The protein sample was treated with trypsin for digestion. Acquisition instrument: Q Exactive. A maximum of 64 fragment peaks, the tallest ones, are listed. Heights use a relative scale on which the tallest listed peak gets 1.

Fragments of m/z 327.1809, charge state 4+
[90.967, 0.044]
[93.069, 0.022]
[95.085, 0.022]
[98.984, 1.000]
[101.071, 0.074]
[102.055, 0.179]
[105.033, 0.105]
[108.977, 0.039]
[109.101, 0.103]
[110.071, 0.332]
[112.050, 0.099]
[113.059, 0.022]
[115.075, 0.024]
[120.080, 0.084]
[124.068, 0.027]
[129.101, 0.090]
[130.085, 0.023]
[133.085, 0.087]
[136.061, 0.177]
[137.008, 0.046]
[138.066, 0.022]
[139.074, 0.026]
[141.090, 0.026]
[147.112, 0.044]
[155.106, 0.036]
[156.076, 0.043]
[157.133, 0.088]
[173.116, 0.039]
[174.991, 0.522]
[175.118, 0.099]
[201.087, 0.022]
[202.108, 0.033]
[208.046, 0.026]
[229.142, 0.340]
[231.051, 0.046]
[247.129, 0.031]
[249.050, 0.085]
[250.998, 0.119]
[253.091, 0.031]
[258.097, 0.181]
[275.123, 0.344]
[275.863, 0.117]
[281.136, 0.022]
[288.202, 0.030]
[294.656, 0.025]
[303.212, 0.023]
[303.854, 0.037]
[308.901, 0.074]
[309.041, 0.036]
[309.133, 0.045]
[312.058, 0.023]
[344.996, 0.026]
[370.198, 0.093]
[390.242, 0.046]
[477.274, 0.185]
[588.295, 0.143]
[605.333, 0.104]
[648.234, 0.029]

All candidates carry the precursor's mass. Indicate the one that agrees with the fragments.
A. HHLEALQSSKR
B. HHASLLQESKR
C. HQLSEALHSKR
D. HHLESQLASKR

Candidate A. b and y ions with a match: 7 for A, 5 for B, 3 for C and 5 for D.

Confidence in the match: very high
Peak identities:
Q immonium: 101.071
E immonium: 102.055
H immonium: 110.071
b2^2: 138.066
y1: 175.118
a2: 247.129
b2: 275.123
y5-NH3^2: 294.656
y2: 303.212
b3-H2O: 370.198
y3: 390.242
y4: 477.274
y5: 605.333